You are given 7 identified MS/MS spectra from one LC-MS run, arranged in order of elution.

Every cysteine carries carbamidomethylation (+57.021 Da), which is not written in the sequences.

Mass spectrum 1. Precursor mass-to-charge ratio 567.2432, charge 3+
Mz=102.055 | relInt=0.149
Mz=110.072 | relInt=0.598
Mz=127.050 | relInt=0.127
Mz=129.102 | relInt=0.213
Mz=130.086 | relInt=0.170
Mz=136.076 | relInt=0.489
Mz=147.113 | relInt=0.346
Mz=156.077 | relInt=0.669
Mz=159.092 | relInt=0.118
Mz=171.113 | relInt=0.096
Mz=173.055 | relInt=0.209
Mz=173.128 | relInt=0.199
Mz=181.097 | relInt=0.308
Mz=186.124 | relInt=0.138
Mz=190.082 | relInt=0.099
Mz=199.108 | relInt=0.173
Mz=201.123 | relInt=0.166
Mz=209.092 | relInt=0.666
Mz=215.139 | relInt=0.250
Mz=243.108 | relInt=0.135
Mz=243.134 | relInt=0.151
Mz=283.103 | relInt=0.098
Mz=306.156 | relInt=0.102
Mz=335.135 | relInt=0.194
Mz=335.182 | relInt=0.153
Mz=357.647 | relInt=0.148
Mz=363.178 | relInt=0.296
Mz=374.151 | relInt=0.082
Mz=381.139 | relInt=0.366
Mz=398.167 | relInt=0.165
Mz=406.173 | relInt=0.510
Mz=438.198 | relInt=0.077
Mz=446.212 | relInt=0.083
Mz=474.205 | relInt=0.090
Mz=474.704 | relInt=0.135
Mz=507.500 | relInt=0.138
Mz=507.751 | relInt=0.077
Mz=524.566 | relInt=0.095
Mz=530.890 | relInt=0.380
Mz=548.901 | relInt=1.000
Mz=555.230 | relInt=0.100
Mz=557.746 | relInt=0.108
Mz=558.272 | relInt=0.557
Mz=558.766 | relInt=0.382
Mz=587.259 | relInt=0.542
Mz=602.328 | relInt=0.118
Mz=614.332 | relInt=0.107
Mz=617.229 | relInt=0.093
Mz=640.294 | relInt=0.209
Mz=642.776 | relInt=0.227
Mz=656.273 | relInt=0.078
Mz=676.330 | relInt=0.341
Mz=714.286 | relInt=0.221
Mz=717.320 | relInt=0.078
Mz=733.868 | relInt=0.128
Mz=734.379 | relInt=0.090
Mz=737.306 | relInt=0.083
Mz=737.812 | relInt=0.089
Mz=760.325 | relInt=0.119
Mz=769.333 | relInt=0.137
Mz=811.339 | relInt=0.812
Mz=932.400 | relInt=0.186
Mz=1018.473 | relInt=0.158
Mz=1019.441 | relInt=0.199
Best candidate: EPGDQGPAHPPGADMSH
Confidence in the match: almost certain, 99%
Theoretical neutral mass: 1698.7056 Da | Precursor mass error: +1.3 ppm | Protein: Small ribosomal subunit protein uS2m (MRPS2, Q9Y399) | Taxon: Homo sapiens
Interpreted peaks: 156.077 = y1; 243.108 = y2; 374.151 = y3; 617.229 = y6; 714.286 = y7; 357.647 = y7++; 811.339 = y8; 406.173 = y8++; 474.704 = y9++; 1019.441 = y10; 587.259 = y12++; 737.306 = y15++; 642.776 = y13-NH3++; 209.092 = b2-H2O; 381.139 = b4-H2O; 102.055 = a1; 199.108 = a2; 306.156 = internal-PAH; 363.178 = internal-GPAH; 398.167 = internal-PGDQ; 438.198 = internal-PPGAD; 110.072 = imm H; 737.812 = y15++ isotope

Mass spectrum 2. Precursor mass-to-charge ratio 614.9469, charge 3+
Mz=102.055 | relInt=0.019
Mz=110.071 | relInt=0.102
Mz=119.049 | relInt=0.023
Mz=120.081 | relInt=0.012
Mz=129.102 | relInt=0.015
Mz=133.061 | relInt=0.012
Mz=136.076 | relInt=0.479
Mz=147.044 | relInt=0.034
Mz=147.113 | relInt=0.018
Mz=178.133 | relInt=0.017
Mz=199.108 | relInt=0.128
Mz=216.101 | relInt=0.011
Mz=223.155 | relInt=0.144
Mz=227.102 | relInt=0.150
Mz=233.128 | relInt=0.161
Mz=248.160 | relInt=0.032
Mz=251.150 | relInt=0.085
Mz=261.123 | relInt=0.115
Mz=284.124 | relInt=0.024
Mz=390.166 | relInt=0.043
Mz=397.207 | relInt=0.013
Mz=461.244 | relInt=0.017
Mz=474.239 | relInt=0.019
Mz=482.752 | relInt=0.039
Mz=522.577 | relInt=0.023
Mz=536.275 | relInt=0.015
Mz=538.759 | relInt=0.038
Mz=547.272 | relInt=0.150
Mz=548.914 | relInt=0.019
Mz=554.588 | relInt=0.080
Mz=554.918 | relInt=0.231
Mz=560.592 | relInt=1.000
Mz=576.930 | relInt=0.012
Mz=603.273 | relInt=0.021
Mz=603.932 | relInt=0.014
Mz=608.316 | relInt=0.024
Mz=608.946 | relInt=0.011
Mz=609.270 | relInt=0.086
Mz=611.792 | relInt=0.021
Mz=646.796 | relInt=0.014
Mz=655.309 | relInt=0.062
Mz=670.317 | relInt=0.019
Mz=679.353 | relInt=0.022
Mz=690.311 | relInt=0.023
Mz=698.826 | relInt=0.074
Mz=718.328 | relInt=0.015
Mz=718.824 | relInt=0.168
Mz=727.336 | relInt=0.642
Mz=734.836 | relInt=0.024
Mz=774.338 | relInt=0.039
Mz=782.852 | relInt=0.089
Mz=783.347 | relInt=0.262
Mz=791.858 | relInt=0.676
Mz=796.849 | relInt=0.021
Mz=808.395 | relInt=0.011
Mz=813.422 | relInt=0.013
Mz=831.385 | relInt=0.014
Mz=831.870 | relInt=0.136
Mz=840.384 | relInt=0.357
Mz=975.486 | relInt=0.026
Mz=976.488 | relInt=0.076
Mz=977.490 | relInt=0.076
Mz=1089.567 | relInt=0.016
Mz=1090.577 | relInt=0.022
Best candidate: YPEGSSEEREAFTRAN
Confidence in the match: almost certain, 99%
Theoretical neutral mass: 1841.8180 Da | Precursor mass error: +0.5 ppm | Protein: Protein-glutamine gamma-glutamyltransferase 2 (TGM2, P21980) | Taxon: Homo sapiens
Interpreted peaks: 133.061 = y1; 461.244 = y4; 608.316 = y5; 679.353 = y6; 808.395 = y7; 482.752 = y8++; 547.272 = y9++; 611.792 = y10++; 655.309 = y11++; 698.826 = y12++; 727.336 = y13++; 791.858 = y14++; 840.384 = y15++; 560.592 = y15+++; 261.123 = b2; 390.166 = b3; 474.239 = y8-NH3++; 538.759 = y9-NH3++; 646.796 = y11-NH3++; 690.311 = y12-NH3++; 718.328 = y13-H2O++; 718.824 = y13-NH3++; 782.852 = y14-H2O++; 783.347 = y14-NH3++; 831.385 = y15-H2O++; 831.870 = y15-NH3++; 233.128 = a2; 608.946 = precursor-H2O+++; 609.270 = precursor-NH3+++; 199.108 = internal-PE-CO; 227.102 = internal-PE; 284.124 = internal-PEG; 102.055 = imm E; 120.081 = imm F; 136.076 = imm Y

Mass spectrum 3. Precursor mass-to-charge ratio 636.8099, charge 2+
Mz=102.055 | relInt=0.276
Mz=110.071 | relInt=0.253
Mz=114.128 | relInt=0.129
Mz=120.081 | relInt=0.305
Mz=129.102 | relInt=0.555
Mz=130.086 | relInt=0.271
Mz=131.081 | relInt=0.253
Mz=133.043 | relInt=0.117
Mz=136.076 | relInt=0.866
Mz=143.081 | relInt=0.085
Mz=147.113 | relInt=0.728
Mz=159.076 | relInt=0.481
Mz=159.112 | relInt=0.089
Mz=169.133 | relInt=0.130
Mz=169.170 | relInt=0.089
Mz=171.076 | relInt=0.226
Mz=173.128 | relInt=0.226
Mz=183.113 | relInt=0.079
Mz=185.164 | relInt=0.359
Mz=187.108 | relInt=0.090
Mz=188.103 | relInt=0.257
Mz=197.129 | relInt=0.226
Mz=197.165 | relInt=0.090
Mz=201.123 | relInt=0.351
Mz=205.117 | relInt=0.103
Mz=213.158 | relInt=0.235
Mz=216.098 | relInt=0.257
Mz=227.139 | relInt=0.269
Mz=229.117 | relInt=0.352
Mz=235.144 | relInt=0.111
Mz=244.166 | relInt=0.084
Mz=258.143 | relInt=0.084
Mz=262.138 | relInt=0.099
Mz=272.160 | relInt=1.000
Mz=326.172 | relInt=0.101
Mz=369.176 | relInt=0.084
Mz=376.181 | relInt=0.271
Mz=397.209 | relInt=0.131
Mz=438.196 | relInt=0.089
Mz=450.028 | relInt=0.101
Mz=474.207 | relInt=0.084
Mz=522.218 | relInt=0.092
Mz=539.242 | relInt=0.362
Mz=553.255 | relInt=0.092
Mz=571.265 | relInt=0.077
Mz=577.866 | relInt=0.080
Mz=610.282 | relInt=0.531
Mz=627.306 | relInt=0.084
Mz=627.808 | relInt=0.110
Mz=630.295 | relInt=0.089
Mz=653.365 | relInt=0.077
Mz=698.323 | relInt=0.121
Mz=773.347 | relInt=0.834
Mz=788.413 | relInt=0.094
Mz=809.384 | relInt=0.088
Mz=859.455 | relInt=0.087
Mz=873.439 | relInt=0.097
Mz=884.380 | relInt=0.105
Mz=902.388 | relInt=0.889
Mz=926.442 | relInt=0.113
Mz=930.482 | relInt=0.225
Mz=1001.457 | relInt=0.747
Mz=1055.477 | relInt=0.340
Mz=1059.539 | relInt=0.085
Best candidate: SAIVEYAYNDK
Confidence in the match: almost certain, 99%
Theoretical neutral mass: 1271.6034 Da | Precursor mass error: +1.5 ppm | Protein: Pumilio homolog 3 (PUM3, Q15397) | Taxon: Homo sapiens
Interpreted peaks: 147.113 = y1; 262.138 = y2; 376.181 = y3; 539.242 = y4; 610.282 = y5; 773.347 = y6; 902.388 = y7; 1001.457 = y8; 159.076 = b2; 272.160 = b3; 129.102 = y1-H2O; 130.086 = y1-NH3; 522.218 = y4-NH3; 884.380 = y7-H2O; 131.081 = a2; 244.166 = a3; 627.808 = precursor-H2O++; 185.164 = internal-IV-CO; 201.123 = internal-VE-CO; 213.158 = internal-IV; 229.117 = internal-VE; 102.055 = imm E; 136.076 = imm Y

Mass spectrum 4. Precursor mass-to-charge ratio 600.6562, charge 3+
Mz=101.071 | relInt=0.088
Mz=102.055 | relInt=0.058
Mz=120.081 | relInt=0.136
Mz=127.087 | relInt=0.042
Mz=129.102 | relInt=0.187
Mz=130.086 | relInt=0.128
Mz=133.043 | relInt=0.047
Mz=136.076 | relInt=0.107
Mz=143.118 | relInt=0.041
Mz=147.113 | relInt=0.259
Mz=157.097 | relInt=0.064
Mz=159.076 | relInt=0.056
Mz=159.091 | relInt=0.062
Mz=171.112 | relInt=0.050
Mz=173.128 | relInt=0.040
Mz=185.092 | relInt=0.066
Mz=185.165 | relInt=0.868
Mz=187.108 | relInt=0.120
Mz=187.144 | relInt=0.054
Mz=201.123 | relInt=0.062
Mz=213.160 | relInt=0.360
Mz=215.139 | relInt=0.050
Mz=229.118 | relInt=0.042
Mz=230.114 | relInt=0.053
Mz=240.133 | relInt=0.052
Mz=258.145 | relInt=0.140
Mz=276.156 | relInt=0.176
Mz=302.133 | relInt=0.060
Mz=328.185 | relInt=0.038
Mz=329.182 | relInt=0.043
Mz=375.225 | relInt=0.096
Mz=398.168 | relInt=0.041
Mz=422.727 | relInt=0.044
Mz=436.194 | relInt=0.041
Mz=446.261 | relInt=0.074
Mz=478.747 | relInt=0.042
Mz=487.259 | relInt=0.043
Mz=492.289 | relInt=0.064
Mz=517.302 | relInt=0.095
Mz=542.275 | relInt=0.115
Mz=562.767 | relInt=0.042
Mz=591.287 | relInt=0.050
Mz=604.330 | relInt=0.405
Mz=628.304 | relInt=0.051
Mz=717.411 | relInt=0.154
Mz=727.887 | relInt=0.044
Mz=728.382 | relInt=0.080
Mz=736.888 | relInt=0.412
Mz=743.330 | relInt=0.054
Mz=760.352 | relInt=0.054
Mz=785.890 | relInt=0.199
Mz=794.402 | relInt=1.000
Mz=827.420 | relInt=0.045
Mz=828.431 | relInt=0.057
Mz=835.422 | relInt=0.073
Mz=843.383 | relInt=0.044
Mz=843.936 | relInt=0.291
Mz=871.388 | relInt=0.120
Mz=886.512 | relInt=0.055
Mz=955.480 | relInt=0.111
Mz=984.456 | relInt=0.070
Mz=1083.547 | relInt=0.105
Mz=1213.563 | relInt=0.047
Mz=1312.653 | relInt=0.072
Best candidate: IVDVRDEQQISAAVEK
Confidence in the match: almost certain, 99%
Theoretical neutral mass: 1798.9425 Da | Precursor mass error: +2.4 ppm | Protein: Hydroxysteroid dehydrogenase-like protein 2 (HSDL2, Q6YN16) | Taxon: Homo sapiens
Interpreted peaks: 147.113 = y1; 276.156 = y2; 375.225 = y3; 446.261 = y4; 517.302 = y5; 604.330 = y6; 717.411 = y7; 736.888 = y13++; 794.402 = y14++; 843.936 = y15++; 213.160 = b2; 328.185 = b3; 827.420 = b7; 955.480 = b8; 1083.547 = b9; 542.275 = b9++; 129.102 = y1-H2O; 130.086 = y1-NH3; 258.145 = y2-H2O; 727.887 = y13-H2O++; 728.382 = y13-NH3++; 785.890 = y14-NH3++; 835.422 = y15-NH3++; 185.165 = a2; 143.118 = internal-AV-CO; 159.076 = internal-SA; 171.112 = internal-AV; 173.128 = internal-IS-CO; 201.123 = internal-IS; 229.118 = internal-VE; 230.114 = internal-SAA; 329.182 = internal-QIS; 101.071 = imm Q; 102.055 = imm E

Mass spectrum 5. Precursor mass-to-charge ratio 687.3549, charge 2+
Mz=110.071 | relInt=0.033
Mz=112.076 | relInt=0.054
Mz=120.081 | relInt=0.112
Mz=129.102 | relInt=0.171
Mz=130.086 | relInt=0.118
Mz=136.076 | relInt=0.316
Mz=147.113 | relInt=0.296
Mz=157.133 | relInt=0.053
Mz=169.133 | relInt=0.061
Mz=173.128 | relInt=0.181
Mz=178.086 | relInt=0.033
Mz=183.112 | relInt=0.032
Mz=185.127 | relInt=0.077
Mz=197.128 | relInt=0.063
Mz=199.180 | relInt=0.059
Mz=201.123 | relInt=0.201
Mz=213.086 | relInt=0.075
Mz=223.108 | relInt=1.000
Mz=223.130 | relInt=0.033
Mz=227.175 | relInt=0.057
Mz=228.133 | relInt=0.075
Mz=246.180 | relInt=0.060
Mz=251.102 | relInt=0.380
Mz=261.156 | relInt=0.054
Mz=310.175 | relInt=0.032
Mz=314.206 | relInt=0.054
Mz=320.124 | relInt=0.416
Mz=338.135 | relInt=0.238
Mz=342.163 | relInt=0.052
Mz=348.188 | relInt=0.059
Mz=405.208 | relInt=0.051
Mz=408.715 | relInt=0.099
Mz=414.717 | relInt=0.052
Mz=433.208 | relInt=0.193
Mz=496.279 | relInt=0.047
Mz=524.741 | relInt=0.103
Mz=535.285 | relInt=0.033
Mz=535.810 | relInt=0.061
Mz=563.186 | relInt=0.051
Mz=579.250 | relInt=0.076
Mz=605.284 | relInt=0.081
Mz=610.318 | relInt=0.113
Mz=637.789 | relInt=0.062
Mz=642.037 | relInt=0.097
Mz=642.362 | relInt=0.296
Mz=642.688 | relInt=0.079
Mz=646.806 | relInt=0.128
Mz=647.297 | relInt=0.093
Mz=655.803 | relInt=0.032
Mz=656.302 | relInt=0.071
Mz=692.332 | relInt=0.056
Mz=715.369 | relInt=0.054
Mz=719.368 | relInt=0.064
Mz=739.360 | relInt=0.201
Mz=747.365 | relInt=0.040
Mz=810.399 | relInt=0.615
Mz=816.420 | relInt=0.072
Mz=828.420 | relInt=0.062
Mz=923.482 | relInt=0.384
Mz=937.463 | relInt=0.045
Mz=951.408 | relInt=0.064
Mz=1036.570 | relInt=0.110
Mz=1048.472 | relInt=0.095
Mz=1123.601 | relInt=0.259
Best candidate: SYSLLAENSYVK
Confidence in the match: almost certain, 99%
Theoretical neutral mass: 1372.6874 Da | Precursor mass error: +5.7 ppm | Protein: AP-3 complex subunit delta-1 (AP3D1, O14617) | Taxon: Homo sapiens
Interpreted peaks: 147.113 = y1; 246.180 = y2; 496.279 = y4; 610.318 = y5; 739.360 = y6; 810.399 = y7; 923.482 = y8; 1036.570 = y9; 1123.601 = y10; 251.102 = b2; 338.135 = b3; 129.102 = y1-H2O; 130.086 = y1-NH3; 320.124 = b3-H2O; 433.208 = b4-H2O; 223.108 = a2; 157.133 = internal-LA-CO; 173.128 = internal-SL-CO; 183.112 = internal-SL-H2O; 185.127 = internal-LA; 199.180 = internal-LL-CO; 201.123 = internal-SL; 227.175 = internal-LL; 314.206 = internal-SLL; 136.076 = imm Y

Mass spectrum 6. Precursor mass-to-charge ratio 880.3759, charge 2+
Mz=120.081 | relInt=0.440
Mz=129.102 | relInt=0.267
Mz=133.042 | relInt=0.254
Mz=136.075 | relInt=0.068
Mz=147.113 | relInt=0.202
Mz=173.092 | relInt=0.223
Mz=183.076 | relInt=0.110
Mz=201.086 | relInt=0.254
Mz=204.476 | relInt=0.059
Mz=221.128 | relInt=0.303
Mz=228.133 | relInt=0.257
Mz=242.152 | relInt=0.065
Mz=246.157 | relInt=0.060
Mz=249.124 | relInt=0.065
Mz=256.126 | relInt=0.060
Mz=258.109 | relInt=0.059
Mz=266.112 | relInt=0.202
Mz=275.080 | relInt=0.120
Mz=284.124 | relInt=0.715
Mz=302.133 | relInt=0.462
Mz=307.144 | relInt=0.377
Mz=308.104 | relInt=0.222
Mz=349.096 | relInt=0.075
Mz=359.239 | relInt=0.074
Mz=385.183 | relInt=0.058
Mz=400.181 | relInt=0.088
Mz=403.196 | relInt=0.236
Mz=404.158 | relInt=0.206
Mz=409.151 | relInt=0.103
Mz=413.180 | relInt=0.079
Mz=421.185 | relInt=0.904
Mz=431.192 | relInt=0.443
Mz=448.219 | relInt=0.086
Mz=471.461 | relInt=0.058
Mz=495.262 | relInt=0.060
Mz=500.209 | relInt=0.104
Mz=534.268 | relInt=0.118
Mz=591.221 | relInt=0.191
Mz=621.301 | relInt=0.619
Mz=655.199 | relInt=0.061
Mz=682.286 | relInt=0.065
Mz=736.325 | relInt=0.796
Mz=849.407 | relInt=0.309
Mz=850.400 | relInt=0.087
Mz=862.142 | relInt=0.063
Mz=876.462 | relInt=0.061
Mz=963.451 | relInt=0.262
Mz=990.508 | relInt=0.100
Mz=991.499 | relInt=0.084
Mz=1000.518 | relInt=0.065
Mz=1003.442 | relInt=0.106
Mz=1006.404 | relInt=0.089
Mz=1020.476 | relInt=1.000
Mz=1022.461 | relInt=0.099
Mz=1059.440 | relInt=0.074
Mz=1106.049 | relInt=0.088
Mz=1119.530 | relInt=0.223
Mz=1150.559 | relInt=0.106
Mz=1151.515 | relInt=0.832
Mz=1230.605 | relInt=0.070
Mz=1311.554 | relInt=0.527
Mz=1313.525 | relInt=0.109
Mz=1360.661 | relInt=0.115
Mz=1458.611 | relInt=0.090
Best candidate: EATFCMGNIDSINCK
Confidence in the match: almost certain, 99%
Theoretical neutral mass: 1758.7375 Da | Precursor mass error: -0.2 ppm | Protein: Serpin B5 (SERPINB5, P36952) | Taxon: Homo sapiens
Interpreted peaks: 147.113 = y1; 307.144 = y2; 421.185 = y3; 534.268 = y4; 621.301 = y5; 736.325 = y6; 849.407 = y7; 963.451 = y8; 1020.476 = y9; 1151.515 = y10; 1311.554 = y11; 1458.611 = y12; 201.086 = b2; 302.133 = b3; 129.102 = y1-H2O; 404.158 = y3-NH3; 1003.442 = y9-NH3; 183.076 = b2-H2O; 284.124 = b3-H2O; 431.192 = b4-H2O; 591.221 = b5-H2O; 1006.404 = b9-H2O; 173.092 = a2; 221.128 = internal-TF-CO; 228.133 = internal-NI; 249.124 = internal-TF; 275.080 = internal-NC; 308.104 = internal-FC; 349.096 = internal-CMG; 400.181 = internal-GNID; 409.151 = internal-TFC; 120.081 = imm F; 133.042 = imm C(cam)

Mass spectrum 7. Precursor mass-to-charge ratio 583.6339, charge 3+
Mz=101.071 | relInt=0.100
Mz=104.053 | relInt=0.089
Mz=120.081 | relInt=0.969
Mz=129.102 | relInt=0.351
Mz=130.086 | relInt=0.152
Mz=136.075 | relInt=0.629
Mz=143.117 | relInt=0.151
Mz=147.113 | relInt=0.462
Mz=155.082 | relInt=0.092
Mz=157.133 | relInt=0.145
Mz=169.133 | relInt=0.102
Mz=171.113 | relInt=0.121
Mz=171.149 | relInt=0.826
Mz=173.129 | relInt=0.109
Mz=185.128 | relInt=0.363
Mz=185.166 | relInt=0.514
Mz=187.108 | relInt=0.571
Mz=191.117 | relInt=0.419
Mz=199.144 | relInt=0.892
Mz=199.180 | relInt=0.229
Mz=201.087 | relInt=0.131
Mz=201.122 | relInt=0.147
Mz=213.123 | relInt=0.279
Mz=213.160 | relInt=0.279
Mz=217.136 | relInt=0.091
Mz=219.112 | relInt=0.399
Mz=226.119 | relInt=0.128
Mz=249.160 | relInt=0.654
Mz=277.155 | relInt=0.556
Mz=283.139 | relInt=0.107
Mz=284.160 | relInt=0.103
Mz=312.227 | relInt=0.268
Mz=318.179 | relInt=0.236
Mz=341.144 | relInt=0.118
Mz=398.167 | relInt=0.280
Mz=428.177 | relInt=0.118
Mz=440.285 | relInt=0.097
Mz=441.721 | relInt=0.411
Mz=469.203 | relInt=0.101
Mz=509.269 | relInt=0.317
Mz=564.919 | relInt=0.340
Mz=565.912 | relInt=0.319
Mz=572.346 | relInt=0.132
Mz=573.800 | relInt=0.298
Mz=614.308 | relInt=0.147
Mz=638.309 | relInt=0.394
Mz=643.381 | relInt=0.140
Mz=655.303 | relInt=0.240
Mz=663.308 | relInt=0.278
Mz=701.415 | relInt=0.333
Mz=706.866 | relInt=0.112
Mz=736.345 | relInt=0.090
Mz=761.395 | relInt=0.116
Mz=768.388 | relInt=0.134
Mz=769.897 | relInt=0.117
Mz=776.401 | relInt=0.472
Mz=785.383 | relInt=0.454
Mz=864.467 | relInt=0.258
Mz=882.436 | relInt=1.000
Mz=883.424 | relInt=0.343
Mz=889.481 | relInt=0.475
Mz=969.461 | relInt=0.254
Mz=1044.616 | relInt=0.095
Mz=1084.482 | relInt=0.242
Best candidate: VVIAGPQDSPFEGGTFK
Confidence in the match: almost certain, 99%
Theoretical neutral mass: 1747.8781 Da | Precursor mass error: +1.0 ppm | Protein: Ubiquitin-conjugating enzyme E2 N (UBE2N, P61088) | Taxon: Homo sapiens
Interpreted peaks: 147.113 = y1; 509.269 = y5; 638.309 = y6; 785.383 = y7; 882.436 = y8; 441.721 = y8++; 969.461 = y9; 1084.482 = y10; 655.303 = y12++; 199.144 = b2; 312.227 = b3; 440.285 = b5; 129.102 = y1-H2O; 130.086 = y1-NH3; 277.155 = y2-NH3; 171.149 = a2; 226.119 = internal-AGP; 283.139 = internal-GPQ; 341.144 = internal-PQD; 398.167 = internal-GPQD; 428.177 = internal-PQDS; 101.071 = imm Q; 120.081 = imm F

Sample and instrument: This one is from Homo sapiens. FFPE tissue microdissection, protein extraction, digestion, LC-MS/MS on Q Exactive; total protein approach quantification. The sample: material: colorectal tissue, microdissected cells (FFPE); clinical group: cancer. Acquired with HCD fragmentation.